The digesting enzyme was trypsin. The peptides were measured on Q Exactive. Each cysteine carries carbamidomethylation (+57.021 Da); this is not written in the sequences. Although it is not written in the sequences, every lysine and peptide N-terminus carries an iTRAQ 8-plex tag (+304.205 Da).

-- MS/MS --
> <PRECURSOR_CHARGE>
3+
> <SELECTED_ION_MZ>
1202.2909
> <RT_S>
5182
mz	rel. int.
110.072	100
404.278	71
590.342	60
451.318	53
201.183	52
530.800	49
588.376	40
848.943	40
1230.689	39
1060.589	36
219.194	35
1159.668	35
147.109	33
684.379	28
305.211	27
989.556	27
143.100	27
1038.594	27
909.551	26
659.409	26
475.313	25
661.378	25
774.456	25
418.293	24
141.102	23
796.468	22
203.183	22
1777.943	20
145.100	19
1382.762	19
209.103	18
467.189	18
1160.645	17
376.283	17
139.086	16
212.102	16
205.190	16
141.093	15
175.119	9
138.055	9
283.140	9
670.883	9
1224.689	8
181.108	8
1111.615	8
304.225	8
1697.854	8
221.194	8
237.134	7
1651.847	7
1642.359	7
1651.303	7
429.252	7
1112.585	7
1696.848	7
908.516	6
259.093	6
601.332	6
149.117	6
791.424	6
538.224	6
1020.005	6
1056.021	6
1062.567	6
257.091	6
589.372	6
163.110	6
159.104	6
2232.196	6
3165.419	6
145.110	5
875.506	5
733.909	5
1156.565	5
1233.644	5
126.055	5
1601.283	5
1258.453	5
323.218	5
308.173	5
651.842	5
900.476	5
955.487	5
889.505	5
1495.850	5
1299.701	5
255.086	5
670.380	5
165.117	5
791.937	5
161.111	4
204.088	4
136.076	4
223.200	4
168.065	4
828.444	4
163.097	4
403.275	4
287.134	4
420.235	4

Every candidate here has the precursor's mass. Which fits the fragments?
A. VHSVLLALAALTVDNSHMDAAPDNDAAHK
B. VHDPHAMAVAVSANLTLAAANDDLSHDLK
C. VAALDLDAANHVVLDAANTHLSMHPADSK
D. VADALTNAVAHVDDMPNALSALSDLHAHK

D, peptide VADALTNAVAHVDDMPNALSALSDLHAHK.

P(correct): 0.90
Peak annotations: 110.072 is imm H; 181.108 is internal AH-CO; 209.103 is internal AH; 212.102 is internal PN; 237.134 is internal HV; 283.140 is internal PNA; 287.134 is internal TNA; 305.211 is tag ion; 376.283 is a1; 404.278 is b1; 451.318 is y1; 467.189 is internal HVDD; 475.313 is b2; 588.376 is y2; 590.342 is b3; 659.409 is y3; 661.378 is b4; 684.379 is b11²⁺; 733.909 is b12²⁺; 774.456 is b5; 791.424 is b13²⁺; 796.468 is y4; 848.943 is b14²⁺; 875.506 is b6; 889.505 is y14²⁺; 909.551 is y5; 989.556 is b7; 1020.005 is b17²⁺; 1060.589 is b8; 1111.615 is y7; 1159.668 is b9; 1224.689 is y8; 1230.689 is b10; 1382.762 is y10; 1495.850 is y11; 1601.283 is y28²⁺; 1696.848 is b14; 1697.854 is b14 isotope; 1777.943 is y14